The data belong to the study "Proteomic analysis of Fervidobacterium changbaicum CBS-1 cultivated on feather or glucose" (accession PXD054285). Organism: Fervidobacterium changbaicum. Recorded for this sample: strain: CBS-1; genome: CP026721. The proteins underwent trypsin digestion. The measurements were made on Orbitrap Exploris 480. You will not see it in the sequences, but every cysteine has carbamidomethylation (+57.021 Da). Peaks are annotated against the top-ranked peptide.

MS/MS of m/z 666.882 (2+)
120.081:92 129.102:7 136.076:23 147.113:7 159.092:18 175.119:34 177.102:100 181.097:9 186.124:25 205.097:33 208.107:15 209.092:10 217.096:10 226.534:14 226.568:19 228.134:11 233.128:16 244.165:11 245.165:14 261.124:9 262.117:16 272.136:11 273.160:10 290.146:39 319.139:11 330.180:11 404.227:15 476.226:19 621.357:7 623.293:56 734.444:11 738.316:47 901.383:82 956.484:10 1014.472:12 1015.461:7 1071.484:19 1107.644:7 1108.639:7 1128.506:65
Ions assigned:
| m/z | ion |
|---|---|
| 120.08 | immonium F |
| 129.10 | y1-H2O |
| 136.08 | immonium Y |
| 147.11 | y1 |
| 208.11 | b2-H2O |
| 209.09 | b2-NH3 |
| 621.36 | y5 |
| 734.44 | y6 |
| 956.48 | b8-H2O |
| 1107.64 | y9 |
| 1108.64 | y9 iso1 |
Sequence: QPPYILFDVIK [favoured]
Observed mass: 1331.749 Da